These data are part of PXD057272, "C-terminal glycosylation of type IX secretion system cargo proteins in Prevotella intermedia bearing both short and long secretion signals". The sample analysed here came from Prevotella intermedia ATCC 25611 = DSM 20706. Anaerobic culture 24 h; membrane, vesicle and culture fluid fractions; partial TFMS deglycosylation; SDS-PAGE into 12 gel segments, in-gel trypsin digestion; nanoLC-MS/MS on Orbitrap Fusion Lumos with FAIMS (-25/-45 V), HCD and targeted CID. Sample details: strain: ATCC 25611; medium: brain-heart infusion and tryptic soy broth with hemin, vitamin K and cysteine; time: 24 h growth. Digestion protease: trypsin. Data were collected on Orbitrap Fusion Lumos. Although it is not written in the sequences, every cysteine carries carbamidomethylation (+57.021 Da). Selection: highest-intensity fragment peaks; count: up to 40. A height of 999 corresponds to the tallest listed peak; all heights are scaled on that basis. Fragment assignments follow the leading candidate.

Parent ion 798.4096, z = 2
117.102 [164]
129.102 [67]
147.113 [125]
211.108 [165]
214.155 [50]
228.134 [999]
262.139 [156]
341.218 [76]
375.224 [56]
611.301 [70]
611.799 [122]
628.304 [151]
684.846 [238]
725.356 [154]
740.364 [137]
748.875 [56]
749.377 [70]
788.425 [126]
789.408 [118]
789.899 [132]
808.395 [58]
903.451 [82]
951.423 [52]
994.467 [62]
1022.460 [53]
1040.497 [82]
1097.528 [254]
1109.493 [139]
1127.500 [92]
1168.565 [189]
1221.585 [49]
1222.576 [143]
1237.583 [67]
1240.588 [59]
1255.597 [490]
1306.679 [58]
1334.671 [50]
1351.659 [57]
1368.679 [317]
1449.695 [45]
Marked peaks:
147.113,y1
262.139,y2
375.224,y3
788.425,y6
903.451,y7
1097.528,y9
1168.565,y10
1255.597,y11
628.304,y11++
1368.679,y12
684.846,y12++
748.875,y13++
228.134,b2
341.218,b3
808.395,b8
1221.585,b11
611.301,b11++
1334.671,b12
1449.695,b13
725.356,b13++
129.102,y1-H2O
1237.583,y11-H2O
1351.659,y12-NH3
740.364,y13-NH3++
211.108,b2-NH3
1306.679,a12
789.408,prec-H2O++
789.899,prec-NH3++
749.377,y13++ 13C
Possible peptides:
* VQISAGHDREQLDK [99%]
Chemical formula: C66H110N22O24
Theoretical neutral mass: 1594.8063 Da
Precursor error: -1.1 ppm
Explained intensity: 82%
Species: Prevotella intermedia
Order not fixed by the main ion series: G6-H7, R9-Q11